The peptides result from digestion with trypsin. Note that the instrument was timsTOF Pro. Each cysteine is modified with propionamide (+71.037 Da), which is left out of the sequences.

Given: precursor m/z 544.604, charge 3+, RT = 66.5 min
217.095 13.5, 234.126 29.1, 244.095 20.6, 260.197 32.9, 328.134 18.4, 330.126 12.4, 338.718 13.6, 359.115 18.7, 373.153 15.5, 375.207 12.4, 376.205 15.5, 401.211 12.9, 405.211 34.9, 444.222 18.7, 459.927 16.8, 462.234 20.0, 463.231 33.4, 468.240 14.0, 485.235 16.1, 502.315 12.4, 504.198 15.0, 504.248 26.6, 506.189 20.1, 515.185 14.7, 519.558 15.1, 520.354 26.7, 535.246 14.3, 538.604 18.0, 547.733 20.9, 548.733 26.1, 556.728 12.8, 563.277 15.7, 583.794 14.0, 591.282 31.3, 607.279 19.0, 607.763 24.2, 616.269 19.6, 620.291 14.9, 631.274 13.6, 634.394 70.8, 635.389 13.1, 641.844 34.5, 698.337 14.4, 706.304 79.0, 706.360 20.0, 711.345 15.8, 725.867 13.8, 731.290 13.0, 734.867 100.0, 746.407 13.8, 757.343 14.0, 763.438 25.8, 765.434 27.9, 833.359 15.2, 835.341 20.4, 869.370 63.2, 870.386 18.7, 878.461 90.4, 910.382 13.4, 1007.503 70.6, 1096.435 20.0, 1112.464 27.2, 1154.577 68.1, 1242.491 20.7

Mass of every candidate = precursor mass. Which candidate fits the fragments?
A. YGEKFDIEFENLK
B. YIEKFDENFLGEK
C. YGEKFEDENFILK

C = YGEKFEDENFILK.

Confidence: 99%
Peak identities:
260.20  y2
520.35  y4
634.39  y5
763.44  y6
878.46  y7
1007.50  y8
504.25  y8^2
1154.58  y9
641.84  y10^2
706.36  y11^2
734.87  y12^2
869.37  b7
1112.46  b9
556.73  b9^2
746.41  y6-NH3
725.87  y12-H2O^2
607.28  b5-H2O
547.73  b9-H2O^2
1242.49  b10-NH3
538.60  precursor-H2O^3
244.10  internal EN
405.21  internal EKF
462.23  internal GEKF
506.19  internal DENF